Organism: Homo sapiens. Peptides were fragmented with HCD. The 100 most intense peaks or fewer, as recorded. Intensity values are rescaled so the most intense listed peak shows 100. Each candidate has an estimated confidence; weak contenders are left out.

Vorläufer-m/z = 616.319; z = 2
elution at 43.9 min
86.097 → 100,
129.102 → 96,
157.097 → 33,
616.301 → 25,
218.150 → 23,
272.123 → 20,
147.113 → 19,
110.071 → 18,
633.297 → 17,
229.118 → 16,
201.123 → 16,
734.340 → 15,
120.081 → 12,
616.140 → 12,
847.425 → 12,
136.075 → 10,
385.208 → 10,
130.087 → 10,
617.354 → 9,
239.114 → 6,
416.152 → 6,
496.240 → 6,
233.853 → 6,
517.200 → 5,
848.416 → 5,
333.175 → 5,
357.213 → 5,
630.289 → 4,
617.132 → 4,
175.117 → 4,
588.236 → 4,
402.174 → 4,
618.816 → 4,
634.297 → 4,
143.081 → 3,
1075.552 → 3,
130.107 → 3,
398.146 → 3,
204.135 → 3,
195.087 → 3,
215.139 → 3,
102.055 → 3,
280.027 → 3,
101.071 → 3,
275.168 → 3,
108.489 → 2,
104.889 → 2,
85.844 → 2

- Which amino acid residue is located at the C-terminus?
  Residue: lysine (K).

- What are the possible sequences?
  [Carbamyl]-IDILTHYDAK
Chance of being right: 99%

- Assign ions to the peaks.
  86.10 imm. L/I, 129.10 a1, 157.10 b1, 218.15 y2, 272.12 b2, 147.11 y1, 110.07 imm. H, 633.30 y5, 229.12 DI internal, 201.12 y2-NH3, 734.34 y6, 847.43 y7, 136.08 imm. Y, 385.21 b3, 130.09 y1-NH3, 239.11 TH internal, 496.24 y4, 517.20 THYD internal, 333.18 y3, 357.21 a3, 634.30 y5 iso1, 1075.55 y9, 130.11 a1 iso1, 215.14 LT internal

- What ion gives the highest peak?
  m/z 86.097 is due to imm. L/I, that is, the immonium ion of leucine or isoleucine.

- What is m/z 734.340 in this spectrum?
  At m/z 734.340: y6, corresponding to the last 6 residues (THYDAK), charge 1+.

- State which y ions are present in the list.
  y1, y2, y3, y4, y5, y6, y7 and y9.

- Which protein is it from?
  Phosphatidylinositol 5-phosphate 4-kinase type-2 alpha (PIP4K2A, P48426), residues 358 to 367.